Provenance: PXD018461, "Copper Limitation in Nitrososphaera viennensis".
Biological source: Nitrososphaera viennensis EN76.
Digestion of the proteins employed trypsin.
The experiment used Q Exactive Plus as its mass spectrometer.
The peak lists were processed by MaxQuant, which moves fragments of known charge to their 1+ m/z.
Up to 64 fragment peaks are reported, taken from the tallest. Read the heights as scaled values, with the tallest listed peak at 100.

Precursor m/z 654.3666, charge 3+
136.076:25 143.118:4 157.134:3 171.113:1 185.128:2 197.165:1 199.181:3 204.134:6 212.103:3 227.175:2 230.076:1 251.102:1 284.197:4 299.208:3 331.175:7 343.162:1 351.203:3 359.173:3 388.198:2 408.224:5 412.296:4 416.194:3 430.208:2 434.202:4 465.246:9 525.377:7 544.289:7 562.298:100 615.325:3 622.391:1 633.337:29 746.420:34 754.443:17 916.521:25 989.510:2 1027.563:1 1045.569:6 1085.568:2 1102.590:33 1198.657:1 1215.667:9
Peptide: KVALLNDYQGILAPGGFGK
Certainty: firm
Modified residues: none | Bonds covered: 13 of 18 | Source protein: CTP synthase (pyrG, A0A060HNG8) | Position in protein: 350-368 | Order taken from the database: K1-A3, N6-D7, Y8-Q9, G18-K19
Annotated peaks:
* 562.298 = y6
* 746.420 = y8
* 1102.590 = b10
* 633.337 = y7
* 136.076 = Y immonium
* 916.521 = y10
* 754.443 = b7
* 1215.667 = b11
* 465.246 = y5
* 525.377 = b5
* 1045.569 = b9
* 204.134 = y2
* 408.224 = y4
* 284.197 = internal VAL
* 412.296 = b4
* 143.118 = internal VA-28
* 157.134 = internal AL-28
* 212.103 = internal PGG
* 351.203 = y3
* 359.173 = internal PGGF
* 416.194 = internal PGGFG
* 199.181 = internal LL-28
* 299.208 = b3
* 185.128 = internal AL
* 227.175 = internal LL
* 1085.568 = b10-17
* 230.076 = internal ND
* 171.113 = internal VA
* 1027.563 = b9-18
* 343.162 = internal LND
* 1198.657 = b11-17
* 622.391 = b6-17